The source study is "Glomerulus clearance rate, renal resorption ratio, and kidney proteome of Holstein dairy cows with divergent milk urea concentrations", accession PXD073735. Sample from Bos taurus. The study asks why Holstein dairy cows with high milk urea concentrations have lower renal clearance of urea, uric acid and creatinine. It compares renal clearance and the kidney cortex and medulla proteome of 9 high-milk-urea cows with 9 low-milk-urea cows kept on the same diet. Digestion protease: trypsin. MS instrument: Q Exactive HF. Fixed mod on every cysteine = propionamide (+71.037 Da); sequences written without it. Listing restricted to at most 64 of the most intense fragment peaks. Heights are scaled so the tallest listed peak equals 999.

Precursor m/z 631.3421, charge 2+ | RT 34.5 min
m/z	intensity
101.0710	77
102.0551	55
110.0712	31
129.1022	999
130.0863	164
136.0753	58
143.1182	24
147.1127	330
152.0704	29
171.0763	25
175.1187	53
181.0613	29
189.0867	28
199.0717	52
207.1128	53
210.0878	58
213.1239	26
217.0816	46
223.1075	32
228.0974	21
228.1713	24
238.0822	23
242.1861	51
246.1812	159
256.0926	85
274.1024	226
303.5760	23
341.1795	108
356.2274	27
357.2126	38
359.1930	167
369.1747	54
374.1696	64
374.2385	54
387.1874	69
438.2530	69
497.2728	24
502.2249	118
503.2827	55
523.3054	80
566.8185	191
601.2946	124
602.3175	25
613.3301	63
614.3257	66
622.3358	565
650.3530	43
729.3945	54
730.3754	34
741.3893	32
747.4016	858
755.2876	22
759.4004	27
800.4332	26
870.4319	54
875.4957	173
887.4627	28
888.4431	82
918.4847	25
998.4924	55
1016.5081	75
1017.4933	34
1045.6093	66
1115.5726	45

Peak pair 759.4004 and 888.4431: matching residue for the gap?
The observed gap, 129.0427, agrees with the residue mass of glutamate (E), 129.0426.

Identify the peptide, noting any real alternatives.
ESGLKPFEQVK
Reliability: 99%
Other possibilities: none found

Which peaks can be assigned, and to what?
129.1022	y1-H2O
747.4016	y6
622.3358	prec-H2O^2
147.1127	y1
274.1024	b3
566.8185	y10^2
875.4957	y7
359.1930	a4
130.0863	y1-NH3
246.1812	y2
601.2946	PFEQV internal
256.0926	b3-H2O
888.4431	b8
523.3054	y9^2
101.0710	imm Q
1016.5081	b9
438.2530	y7^2
387.1874	b4
1045.6093	y9
374.1696	PFE internal
503.2827	y4
998.4924	b9-H2O
102.0551	a1
374.2385	y3
729.3945	y6-H2O
870.4319	b8-H2O
369.1747	b4-H2O
199.0717	b2-H2O
242.1861	LK internal
217.0816	b2
1115.5726	b10
650.3530	y5
357.2126	y3-NH3
730.3754	y6-NH3
741.3893	b7-H2O
189.0867	a2
356.2274	y3-H2O
759.4004	b7
228.1713	y2-H2O
497.2728	b5-H2O

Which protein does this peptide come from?
Long-chain-fatty-acid--CoA ligase (ACSL1, A0AAA9TPD6), residues 715 to 725.